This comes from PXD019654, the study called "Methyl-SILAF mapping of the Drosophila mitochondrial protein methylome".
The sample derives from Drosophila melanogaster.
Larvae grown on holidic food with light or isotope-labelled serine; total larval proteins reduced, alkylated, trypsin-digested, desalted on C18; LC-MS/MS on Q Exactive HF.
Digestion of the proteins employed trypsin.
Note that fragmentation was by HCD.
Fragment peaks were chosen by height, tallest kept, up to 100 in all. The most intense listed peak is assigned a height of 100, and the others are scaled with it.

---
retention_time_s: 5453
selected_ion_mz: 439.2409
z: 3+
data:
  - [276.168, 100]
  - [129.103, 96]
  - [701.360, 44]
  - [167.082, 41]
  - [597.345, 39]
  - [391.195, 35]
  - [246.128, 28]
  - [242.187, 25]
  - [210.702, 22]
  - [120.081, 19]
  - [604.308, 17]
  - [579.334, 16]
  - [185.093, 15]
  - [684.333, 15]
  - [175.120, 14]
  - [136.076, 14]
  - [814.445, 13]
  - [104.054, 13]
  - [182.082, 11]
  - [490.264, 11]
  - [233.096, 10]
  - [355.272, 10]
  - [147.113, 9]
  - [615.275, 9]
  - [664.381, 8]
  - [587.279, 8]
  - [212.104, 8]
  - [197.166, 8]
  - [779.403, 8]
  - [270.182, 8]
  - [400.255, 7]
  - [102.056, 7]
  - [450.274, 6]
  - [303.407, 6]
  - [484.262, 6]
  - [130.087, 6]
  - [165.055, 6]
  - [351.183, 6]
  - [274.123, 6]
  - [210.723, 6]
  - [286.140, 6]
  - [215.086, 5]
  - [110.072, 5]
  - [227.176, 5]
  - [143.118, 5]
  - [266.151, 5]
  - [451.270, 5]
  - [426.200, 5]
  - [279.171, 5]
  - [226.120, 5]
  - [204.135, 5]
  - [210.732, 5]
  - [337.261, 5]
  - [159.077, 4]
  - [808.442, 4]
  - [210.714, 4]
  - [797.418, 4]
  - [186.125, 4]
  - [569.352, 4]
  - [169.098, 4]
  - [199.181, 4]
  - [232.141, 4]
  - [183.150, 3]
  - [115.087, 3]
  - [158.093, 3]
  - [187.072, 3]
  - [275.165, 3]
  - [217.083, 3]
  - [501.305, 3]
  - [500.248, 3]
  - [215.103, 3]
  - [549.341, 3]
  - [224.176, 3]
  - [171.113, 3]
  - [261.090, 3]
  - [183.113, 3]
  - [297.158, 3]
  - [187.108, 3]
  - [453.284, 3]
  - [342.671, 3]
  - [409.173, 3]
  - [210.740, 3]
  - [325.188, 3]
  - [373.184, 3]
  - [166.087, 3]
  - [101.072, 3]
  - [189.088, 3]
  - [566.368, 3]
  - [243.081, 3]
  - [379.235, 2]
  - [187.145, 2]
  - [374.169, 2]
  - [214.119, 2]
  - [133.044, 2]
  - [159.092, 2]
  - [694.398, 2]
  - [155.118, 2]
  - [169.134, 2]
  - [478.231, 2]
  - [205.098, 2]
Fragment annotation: 175.120 = y1+ | 276.168 = y2+ | 391.195 = y3+ | 490.264 = y4+ | 604.308 = y5+ | 701.360 = y6+ | 351.183 = y6++ | 814.445 = y7+ | 261.090 = b2+ | 158.093 = y1-NH3+ | 373.184 = y3-H2O+ | 587.279 = y5-NH3+ | 684.333 = y6-NH3+ | 342.671 = y6-NH3++ | 797.418 = y7-NH3+ | 243.081 = b2-H2O+ | 484.262 = b4-H2O+ | 597.345 = b5-H2O+ | 694.398 = b6-H2O+ | 808.442 = b7-H2O+ | 102.056 = a1+ | 233.096 = a2+ | 325.188 = internal-LPN | 355.272 = internal-LKL | 426.200 = internal-PNVD | 453.284 = internal-KLPN | 104.054 = imm(M)
Match: EMLKLPNVDTR
ID confidence: high
Runners-up: none in contention
Chemical formula: C56H98N16O18S; Monoisotopic mass: 1314.6966 Da; Precursor error: +3.3 ppm; Share of listed intensity explained: 41%; Cleavages seen: 8 of 10; Neutral mass: 1314.701 Da; Stretches of unproven order: E1-M2, L3-K4